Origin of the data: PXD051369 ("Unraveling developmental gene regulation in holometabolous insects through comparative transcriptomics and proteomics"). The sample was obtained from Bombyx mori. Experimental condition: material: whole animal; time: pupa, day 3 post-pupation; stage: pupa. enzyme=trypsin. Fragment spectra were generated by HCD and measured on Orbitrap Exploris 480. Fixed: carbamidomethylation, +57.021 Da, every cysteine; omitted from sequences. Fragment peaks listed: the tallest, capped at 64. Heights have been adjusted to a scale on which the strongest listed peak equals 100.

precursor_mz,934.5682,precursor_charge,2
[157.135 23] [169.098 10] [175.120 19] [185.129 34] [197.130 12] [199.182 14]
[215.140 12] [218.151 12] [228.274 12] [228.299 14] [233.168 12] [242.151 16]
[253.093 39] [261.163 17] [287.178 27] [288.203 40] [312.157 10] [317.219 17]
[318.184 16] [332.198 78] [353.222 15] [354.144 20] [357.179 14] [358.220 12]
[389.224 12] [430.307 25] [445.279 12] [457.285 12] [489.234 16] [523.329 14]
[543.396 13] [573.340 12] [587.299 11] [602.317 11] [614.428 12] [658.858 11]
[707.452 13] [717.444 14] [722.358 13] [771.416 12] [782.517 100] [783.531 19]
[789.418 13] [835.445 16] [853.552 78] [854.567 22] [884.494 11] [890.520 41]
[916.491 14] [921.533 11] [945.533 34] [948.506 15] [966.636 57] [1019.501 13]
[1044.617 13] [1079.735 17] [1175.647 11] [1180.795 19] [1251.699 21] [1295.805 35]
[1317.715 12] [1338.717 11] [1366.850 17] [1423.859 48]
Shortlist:
1. ALFLGADTLLAPAALLGIK	very high
Monoisotopic mass: 1867.1183 Da; Explained intensity: 56%; Bond coverage: 13 of 18; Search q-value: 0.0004; Observed mass: 1867.122 Da; Stretches of unproven order: A1-L2, D7-T8, P12-A13, G17-K19
Labelled peaks:
mz,ion
157.135,a2
169.098,int AP
185.129,b2
197.130,int TL-H2O
215.140,int TL
233.168,int LF-CO
242.151,int LGA
261.163,int LF
317.219,y3
318.184,int FLG
332.198,b3
353.222,int LAPA
357.179,int LGAD
430.307,y4
445.279,b4
523.329,int PAALLG
543.396,y5
573.340,b6
614.428,y6
771.416,b8-H2O
782.517,y8
789.418,b8
853.552,y9
884.494,b9-H2O
966.636,y10
1079.735,y11
1295.805,y13
1366.850,y14
1423.859,y15